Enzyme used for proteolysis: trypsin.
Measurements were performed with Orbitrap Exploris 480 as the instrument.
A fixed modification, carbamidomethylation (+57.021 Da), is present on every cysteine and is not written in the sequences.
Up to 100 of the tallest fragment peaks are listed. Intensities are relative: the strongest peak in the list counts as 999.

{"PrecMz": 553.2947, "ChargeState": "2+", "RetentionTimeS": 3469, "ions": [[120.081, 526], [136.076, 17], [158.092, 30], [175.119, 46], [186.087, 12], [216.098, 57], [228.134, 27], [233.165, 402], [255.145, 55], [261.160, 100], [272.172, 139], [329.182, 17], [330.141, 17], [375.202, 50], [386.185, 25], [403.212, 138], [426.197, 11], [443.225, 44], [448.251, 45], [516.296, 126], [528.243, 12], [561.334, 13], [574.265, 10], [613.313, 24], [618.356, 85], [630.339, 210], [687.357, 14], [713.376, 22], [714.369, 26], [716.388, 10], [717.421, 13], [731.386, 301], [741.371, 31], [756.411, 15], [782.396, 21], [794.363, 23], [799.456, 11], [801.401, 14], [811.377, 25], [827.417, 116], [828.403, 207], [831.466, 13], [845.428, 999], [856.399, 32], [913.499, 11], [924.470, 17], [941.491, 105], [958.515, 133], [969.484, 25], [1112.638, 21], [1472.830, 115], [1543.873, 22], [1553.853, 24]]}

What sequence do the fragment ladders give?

Precursor record: m/z 553.2947 | charge 2+ | neutral mass 1104.575 Da.

y ions, from the C-terminus, starting at water plus a proton (19.018):
y1 175.119: +156.101 = R
y2 272.172: +97.053 = P
y3 403.212: +131.040 = M
y4 516.296: +113.084 = L/I
y5 630.339: +114.043 = N
y6 731.386: +101.047 = T
y7 845.428: +114.042 = N
y8 958.515: +113.087 = L/I
Last y ion to MH+: 147.07 = F

With a proton (1.007) as the starting point, the b ladder from the N-terminus reads:
b2 261.160: +260.153 = a gap (could be F + L/I, in either order)
b3 375.202: +114.042 = N

The sequence assigned to this spectrum is FLNTNIMPR, and its computed mass is 1104.575 Da. Caveat: nothing in these steps tells L from I.

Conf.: 99%
Assigned peaks:
  845.428 y7
  120.081 F immonium
  233.165 a2
  731.386 y6
  630.339 y5
  828.403 y7-17
  272.172 y2
  403.212 y3
  958.515 y8
  516.296 y4
  827.417 y7-18
  941.491 y8-17
  261.160 b2
  216.098 NT internal
  255.145 y2-17
  375.202 b3
  175.119 y1
  443.225 LNTN internal
  158.092 y1-17
  228.134 LN internal
  386.185 y3-17
  613.313 y5-17
  713.376 y6-18
  329.182 LNT internal
  330.141 NTN internal